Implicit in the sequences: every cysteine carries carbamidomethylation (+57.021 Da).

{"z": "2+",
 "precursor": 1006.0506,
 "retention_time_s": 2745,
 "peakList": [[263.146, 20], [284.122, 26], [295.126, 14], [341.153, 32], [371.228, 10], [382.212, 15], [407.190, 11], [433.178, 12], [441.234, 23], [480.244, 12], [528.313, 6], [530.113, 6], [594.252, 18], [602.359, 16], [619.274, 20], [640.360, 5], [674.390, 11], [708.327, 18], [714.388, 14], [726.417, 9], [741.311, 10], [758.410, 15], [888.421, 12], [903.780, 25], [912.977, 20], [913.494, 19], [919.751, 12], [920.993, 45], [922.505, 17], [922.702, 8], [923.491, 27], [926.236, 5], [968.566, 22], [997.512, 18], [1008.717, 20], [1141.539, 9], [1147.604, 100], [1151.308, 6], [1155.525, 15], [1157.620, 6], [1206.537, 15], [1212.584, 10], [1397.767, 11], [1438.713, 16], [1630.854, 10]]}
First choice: VAPLFETIGDLENGPAVLR
Certainty: fairly high
Lower-ranked matches: nothing close
PTMs: none; Chemical formula: C91H147N23O28; Monoisotopic mass: 2010.0786 Da; Mass error: +4.0 ppm; Share of listed intensity explained: 16%; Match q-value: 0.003; From protein: Phosphoenolpyruvate carboxylase (ppc, Q9A871); Precursor neutral mass: 2010.087 Da
Matched peaks:
528.313 b5
726.417 y7
758.410 b7
920.993 y17^2
968.566 y9
1438.713 b14-H2O
1630.854 y15

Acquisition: Sample organism: Caulobacter vibrioides NA1000. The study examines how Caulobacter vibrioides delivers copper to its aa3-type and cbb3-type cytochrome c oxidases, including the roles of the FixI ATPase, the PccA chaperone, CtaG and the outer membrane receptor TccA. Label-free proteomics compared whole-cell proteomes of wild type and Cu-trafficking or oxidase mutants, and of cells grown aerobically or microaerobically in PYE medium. Conditions of this sample: strain: NA1000; material: whole cells. Digest: trypsin. The spectra were recorded on timsTOF Pro.